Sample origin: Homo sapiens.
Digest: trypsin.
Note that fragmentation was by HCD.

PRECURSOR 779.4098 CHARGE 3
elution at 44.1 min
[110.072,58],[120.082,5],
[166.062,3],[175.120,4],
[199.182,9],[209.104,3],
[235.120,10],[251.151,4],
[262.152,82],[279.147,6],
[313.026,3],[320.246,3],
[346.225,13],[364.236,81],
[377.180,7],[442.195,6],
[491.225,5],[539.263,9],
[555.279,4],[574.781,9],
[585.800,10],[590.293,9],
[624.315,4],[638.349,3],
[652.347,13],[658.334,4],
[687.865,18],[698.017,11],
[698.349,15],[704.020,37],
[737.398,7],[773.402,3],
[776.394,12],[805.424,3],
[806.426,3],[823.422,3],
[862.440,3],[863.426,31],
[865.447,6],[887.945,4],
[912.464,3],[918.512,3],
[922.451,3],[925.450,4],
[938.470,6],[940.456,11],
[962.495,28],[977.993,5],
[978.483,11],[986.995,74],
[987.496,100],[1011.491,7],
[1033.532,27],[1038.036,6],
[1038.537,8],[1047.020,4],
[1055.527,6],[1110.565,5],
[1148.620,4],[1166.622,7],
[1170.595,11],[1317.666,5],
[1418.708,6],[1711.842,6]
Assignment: LIHPTENITFHAVSSVVNN[Deamidated]SR - 99%
Modified residues: deamidation on N19; Chemical formula: C102H162N30O33; Bonds covered: 18 of 20; Protein's organism: Homo sapiens; Precursor neutral mass: 2335.208 Da
Fragment ions:
| m/z | ion |
|---|---|
| 987.496 | y18^2+i |
| 262.152 | y2 |
| 364.236 | b3 |
| 986.995 | y18^2 |
| 110.072 | imm. H |
| 704.020 | y19^3 |
| 863.426 | y8 |
| 962.495 | y9 |
| 1033.532 | y10 |
| 687.865 | b12^2 |
| 652.347 | b11^2 |
| 346.225 | b3-H2O |
| 776.394 | y7 |
| 1170.595 | y11 |
| 978.483 | y18-NH3^2 |
| 235.120 | HP internal |
| 585.800 | y11^2 |
| 590.293 | y5 |
| 199.182 | a2 |
| 1038.537 | b19^2+i |
| 1166.622 | b10 |
| 377.180 | y3 |
| 737.398 | b13^2 |
| 938.470 | y17^2 |
| 442.195 | PTEN internal |
| 865.447 | b16-NH3^2 |
| 1038.036 | b19^2 |
| 1055.527 | y19^2 |
| 1418.708 | y13 |
| 1317.666 | y12 |
| 491.225 | y4 |
| 977.993 | y18-H2O^2 |
| 120.082 | imm. F |
| 658.334 | y18^3 |
| 1047.020 | y19-NH3^2 |
| 251.151 | IH internal |
| 887.945 | y16^2 |
| 1148.620 | b10-H2O |
| 175.120 | y1 |
| 555.279 | PTENI internal |
| 918.512 | b8 |
| 806.426 | b7+i |
| 209.104 | HA internal |
| 773.402 | parent-H2O^3 |
| 823.422 | y15^2 |
| 805.424 | b7 |